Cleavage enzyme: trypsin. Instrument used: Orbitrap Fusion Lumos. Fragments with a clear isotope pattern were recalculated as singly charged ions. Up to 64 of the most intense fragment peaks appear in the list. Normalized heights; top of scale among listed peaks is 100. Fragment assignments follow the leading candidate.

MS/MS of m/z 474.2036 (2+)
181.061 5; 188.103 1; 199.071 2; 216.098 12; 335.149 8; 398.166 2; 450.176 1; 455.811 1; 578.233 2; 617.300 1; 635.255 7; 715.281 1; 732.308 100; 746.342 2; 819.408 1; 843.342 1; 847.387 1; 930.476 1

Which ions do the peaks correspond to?
188.103: a2, 199.071: b2-NH3, 216.098: b2, 335.149: y2, 398.166: internal PGQD, 450.176: y3, 578.233: y4, 635.255: y5, 715.281: y6-NH3, 732.308: y6, 843.342: y7-NH3

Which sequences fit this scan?
SQPGQDC[+57.0215]R
Assignment confidence: 99%

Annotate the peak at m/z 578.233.
Assignment for m/z 578.233: y4, i.e. the last 4 residues (QDCR), charge 1+.